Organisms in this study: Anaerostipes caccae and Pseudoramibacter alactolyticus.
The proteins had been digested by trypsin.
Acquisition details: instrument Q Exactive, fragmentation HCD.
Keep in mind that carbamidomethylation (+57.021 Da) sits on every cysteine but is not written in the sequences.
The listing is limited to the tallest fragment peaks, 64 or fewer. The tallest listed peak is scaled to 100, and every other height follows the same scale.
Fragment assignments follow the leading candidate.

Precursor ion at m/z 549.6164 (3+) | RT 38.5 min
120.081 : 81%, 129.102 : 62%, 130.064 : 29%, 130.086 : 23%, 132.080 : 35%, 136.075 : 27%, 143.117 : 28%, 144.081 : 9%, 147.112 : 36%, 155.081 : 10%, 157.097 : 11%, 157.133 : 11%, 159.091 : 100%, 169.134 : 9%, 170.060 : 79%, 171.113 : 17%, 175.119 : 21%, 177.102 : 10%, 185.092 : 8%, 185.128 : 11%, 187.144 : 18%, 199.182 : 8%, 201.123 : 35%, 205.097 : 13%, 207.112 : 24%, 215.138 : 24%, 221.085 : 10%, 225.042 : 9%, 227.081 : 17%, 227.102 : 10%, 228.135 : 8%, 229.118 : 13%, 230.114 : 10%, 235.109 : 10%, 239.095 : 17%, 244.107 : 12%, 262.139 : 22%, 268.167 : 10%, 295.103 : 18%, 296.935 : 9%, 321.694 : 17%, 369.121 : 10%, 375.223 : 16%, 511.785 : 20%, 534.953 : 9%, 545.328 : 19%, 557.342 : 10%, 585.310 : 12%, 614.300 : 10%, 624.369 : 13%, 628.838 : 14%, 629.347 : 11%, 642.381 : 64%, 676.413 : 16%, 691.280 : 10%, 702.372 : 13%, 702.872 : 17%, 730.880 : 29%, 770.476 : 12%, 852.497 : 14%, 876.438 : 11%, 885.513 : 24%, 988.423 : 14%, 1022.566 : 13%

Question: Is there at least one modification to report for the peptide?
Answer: No, there is none to report.

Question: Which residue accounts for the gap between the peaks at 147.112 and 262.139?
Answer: The step is 115.027; aspartate (D) has residue mass 115.027 and matches it.

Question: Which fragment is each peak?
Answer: 120.081 -> imm F, 129.102 -> y1-H2O, 130.086 -> y1-NH3, 143.117 -> internal GL-CO, 147.112 -> y1, 155.081 -> internal PG, 159.091 -> imm W, 171.113 -> internal GL, 177.102 -> internal GF-CO, 201.123 -> internal LD-CO, 205.097 -> internal GF, 207.112 -> internal FS-CO, 229.118 -> internal LD, 235.109 -> internal FS, 244.107 -> b2, 262.139 -> y2, 268.167 -> internal PGL, 321.694 -> y6++, 375.223 -> y3, 511.785 -> y9++, 545.328 -> y5, 624.369 -> y6-H2O, 628.838 -> y11++, 642.381 -> y6, 702.372 -> y12++, 702.872 -> y12++ isotope, 730.880 -> y13++, 770.476 -> y7, 988.423 -> b8-NH3, 1022.566 -> y9

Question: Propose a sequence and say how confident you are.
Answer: WGFSFHDKPGLLDK 0.99

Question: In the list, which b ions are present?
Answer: b2.

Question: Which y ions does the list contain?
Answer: y1, y2, y3, y5, y6, y7, y9, y11, y12 and y13.

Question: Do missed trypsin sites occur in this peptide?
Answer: Zero.